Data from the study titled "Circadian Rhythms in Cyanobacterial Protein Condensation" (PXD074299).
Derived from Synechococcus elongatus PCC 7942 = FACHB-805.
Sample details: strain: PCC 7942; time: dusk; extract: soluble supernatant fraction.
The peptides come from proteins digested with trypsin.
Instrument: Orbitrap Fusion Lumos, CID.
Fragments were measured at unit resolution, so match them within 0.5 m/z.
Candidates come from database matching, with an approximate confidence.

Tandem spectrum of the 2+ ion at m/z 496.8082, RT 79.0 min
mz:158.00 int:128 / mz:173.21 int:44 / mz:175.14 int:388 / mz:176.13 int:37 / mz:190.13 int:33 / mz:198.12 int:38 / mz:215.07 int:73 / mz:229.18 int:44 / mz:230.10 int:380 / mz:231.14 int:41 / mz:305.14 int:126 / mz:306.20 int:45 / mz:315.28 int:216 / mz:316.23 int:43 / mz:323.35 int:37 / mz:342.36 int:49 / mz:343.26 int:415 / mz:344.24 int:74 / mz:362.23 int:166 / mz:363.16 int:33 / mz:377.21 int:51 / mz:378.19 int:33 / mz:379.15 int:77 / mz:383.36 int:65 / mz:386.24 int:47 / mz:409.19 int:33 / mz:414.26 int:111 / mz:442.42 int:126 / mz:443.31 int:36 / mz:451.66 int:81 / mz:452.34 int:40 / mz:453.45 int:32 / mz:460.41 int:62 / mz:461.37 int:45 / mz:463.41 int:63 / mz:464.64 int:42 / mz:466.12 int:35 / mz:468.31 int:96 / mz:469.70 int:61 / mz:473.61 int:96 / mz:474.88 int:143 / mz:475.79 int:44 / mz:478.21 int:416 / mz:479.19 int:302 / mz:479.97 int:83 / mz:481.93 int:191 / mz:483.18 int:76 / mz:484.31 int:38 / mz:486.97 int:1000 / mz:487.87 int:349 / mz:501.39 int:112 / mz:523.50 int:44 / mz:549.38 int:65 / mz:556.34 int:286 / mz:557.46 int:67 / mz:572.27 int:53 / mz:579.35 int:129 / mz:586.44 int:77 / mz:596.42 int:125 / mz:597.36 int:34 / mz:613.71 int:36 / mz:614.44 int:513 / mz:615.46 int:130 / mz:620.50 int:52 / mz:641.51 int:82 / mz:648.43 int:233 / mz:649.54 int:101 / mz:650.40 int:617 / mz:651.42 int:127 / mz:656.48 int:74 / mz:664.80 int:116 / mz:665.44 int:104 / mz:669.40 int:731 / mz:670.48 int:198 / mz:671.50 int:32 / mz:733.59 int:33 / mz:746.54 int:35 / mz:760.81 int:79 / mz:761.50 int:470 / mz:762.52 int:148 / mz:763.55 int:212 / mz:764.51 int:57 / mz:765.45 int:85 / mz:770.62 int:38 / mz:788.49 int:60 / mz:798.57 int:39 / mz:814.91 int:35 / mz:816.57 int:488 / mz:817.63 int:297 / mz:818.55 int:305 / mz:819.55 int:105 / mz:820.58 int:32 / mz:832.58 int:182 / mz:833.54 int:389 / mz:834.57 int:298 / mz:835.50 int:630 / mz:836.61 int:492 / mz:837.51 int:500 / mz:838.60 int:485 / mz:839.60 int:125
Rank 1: [TMT6plex]-LASLFGR
Chance of being right: 98%
PTMs: a TMT 6/10/11-plex tag on the N-terminus
Calculated mass: 991.6018 Da
Precursor error: +0.1 ppm
Matched intensity: 27%
Bonds covered: 6 of 6
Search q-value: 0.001
Protein match: Putative thiosulfate sulfurtransferase (rhdA, P27477)
Order taken from the database: none
Peak annotations:
y1: 175.14
a1: 315.28
b1: 343.26
y3-NH3: 362.23
y3-NH3 13C: 363.16
y3: 379.15
a2: 386.24
b2: 414.26
b3: 501.39
y5: 579.35
a4: 586.44
b4-H2O: 596.42
b4-H2O 13C: 597.36
b4: 614.44
b4 13C: 615.46
y6: 650.40
y6 13C: 651.42
b5: 761.50
b5 13C: 762.52
b6: 818.55
b6 13C: 819.55